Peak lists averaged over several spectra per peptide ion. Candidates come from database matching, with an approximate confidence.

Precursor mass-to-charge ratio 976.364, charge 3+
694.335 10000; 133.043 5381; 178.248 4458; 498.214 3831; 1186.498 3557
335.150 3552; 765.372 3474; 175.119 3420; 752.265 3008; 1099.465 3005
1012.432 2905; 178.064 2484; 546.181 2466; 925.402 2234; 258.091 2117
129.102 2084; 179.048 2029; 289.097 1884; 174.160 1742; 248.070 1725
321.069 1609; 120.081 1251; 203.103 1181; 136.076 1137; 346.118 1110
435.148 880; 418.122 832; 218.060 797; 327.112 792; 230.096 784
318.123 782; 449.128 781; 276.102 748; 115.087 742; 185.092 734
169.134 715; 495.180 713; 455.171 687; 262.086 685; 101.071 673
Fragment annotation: 694.335 (y5), 133.043 (immonium C(cam)), 498.214 (y3), 1186.498 (y10), 335.150 (y2), 765.372 (y6), 175.119 (y1), 1099.465 (y9), 1012.432 (y8), 546.181 (PC[+57.0215]C[+57.0215]Q internal), 925.402 (y7), 258.091 (PC[+57.0215] internal), 289.097 (C[+57.0215]Q internal), 248.070 (SC[+57.0215] internal), 321.069 (C[+57.0215]C[+57.0215] internal), 136.076 (immonium Y), 346.118 (C[+57.0215]GQ internal), 418.122 (PC[+57.0215]C[+57.0215] internal), 218.060 (C[+57.0215]G internal), 230.096 (PC[+57.0215]-CO internal), 318.123 (y2-NH3), 449.128 (C[+57.0215]C[+57.0215]Q internal), 262.086 (TC[+57.0215] internal), 101.071 (immonium Q)
Putative peptide: TPC[+57.0215]C[+57.0215]QPTC[+57.0215]C[+57.0215]GSSC[+57.0215]GQSSSC[+57.0215]APVYC[+57.0215]R (very likely)
Modified residues: carbamidomethylation on C3, carbamidomethylation on C4, carbamidomethylation on C8, carbamidomethylation on C9, carbamidomethylation on C13, carbamidomethylation on C19 and carbamidomethylation on C24; Chemical formula: C110H175N37O43S7; Calculated mass: 2926.0689 Da; Species: Homo sapiens; Order not shown by the fragments: T1-Q15, P21-V22

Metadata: The sample is from Homo sapiens. Frag. method: HCD.